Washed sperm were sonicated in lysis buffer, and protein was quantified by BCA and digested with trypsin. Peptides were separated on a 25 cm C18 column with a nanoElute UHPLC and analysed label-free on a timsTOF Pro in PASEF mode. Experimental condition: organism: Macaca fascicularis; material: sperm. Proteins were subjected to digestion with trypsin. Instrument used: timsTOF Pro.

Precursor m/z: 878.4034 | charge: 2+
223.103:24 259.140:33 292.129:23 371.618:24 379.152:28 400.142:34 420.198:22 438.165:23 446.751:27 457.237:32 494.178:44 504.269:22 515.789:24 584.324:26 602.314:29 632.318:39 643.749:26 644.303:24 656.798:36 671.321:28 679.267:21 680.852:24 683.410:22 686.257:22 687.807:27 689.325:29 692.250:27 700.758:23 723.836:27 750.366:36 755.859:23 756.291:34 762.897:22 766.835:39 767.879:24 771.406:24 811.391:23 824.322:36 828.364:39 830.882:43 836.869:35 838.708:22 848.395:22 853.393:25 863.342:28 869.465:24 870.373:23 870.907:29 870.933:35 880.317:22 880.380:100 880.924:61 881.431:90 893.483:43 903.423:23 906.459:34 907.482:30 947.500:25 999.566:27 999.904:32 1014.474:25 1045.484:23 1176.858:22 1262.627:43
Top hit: SYQDPSNAQ(deam)FLESIR
P(correct): 0.30
Competing matches: SYQDPSN(deam)AQFLESIR 0.10
Localization is not certain.
Measured neutral mass: 1754.792 Da
Ions assigned (best match): 494.178: b4; 1262.627: y11; 893.483: y7; 689.325: y12++; 379.152: b3; 863.342: b8; 223.103: a2; 504.269: y4